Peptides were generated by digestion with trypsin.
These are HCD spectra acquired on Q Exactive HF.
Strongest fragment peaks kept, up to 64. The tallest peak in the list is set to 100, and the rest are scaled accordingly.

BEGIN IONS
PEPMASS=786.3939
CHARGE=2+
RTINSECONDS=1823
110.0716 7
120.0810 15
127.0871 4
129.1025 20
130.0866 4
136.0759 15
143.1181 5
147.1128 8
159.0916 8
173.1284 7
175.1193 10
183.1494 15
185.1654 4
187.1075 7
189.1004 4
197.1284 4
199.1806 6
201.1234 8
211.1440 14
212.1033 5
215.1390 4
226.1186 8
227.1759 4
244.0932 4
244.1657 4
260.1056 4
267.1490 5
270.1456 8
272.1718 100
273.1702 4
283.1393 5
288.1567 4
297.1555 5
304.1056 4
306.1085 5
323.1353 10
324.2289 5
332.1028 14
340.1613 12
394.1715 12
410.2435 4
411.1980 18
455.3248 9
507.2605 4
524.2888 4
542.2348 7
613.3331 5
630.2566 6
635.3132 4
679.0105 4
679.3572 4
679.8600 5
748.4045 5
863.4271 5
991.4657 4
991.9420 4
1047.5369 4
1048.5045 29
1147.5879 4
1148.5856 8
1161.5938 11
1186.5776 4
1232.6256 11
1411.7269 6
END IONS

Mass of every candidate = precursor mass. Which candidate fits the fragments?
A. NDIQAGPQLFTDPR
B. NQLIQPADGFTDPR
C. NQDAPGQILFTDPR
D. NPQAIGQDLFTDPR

The answer is D.

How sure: very high, 99%
Peak labels:
| m/z | ion |
|---|---|
| 120.0810 | Imm-F |
| 175.1193 | y1 |
| 212.1033 | b2 |
| 226.1186 | int PQ |
| 244.0932 | int QD |
| 272.1718 | y2 |
| 297.1555 | int PQA |
| 323.1353 | b3-NH3 |
| 340.1613 | b3 |
| 394.1715 | b4-NH3 |
| 411.1980 | b4 |
| 507.2605 | b5-NH3 |
| 524.2888 | b5 |
| 635.3132 | y5 |
| 748.4045 | y6 |
| 863.4271 | y7 |
| 1048.5045 | y9 |
| 1161.5938 | y10 |
| 1232.6256 | y11 |